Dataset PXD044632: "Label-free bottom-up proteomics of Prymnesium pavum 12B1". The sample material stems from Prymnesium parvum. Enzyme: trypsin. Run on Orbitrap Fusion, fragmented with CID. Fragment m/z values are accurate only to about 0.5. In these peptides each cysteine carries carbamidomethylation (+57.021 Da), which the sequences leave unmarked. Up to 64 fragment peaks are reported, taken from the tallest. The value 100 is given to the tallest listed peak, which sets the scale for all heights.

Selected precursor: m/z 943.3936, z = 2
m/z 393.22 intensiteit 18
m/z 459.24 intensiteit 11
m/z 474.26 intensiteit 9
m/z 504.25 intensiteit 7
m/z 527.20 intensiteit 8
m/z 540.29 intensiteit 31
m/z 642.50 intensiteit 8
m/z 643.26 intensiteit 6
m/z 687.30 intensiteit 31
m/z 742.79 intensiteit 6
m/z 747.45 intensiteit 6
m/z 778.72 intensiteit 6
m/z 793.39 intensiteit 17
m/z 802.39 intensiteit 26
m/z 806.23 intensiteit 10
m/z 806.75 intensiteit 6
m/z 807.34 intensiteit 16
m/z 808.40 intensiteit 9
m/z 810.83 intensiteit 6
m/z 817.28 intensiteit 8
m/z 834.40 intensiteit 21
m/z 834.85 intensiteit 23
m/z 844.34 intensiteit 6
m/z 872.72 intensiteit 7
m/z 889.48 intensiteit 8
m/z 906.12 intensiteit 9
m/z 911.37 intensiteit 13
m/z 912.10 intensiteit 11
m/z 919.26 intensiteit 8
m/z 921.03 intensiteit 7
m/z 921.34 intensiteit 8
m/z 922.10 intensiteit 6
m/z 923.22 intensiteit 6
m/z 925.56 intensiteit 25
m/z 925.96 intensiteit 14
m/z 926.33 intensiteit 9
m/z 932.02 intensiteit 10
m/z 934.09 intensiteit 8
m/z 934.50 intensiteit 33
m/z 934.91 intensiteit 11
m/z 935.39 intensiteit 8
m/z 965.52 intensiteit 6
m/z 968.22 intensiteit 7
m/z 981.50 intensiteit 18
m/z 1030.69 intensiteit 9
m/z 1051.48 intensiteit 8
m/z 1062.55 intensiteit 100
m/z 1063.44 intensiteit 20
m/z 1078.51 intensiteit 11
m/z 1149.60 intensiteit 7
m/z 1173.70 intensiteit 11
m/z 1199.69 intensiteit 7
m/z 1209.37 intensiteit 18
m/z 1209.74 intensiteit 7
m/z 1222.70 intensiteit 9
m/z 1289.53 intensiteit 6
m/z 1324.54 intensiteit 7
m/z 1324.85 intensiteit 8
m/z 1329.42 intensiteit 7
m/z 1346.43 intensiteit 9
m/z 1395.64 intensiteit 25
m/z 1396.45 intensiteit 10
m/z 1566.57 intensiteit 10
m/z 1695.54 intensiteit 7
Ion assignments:
393.22 → y(3)+
474.26 → b(5)-NH3+
540.29 → y(4)+
687.30 → y(5)+
802.39 → y(6)+
807.34 → b(8)-NH3+
808.40 → b(8)-NH3+ isotope
834.40 → y(14)++
921.34 → b(9)+
934.50 → prec-H2O++
965.52 → y(7)+
1062.55 → y(8)+
1063.44 → y(8)+ isotope
1199.69 → b(11)+
1324.54 → y(10)+
1329.42 → b(12)-NH3+
1346.43 → b(12)+
1395.64 → y(11)+
1396.45 → y(11)+ isotope
1566.57 → y(13)+
Proposed peptide: AFTGNADM(ox)PYDFFMSR [0.99]
Mods: oxidation on M8 | Explained intensity: 49% | Cleavages seen: 10 of 15 | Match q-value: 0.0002 | Source protein: Inositol 2-dehydrogenase (AB1Y20_012288, A0AB34K2N9) | Organism: Prymnesium parvum | Neutral mass: 1884.773 Da | Order not shown by the fragments: A1-F2, G4-N5, D7-M8, M14-R16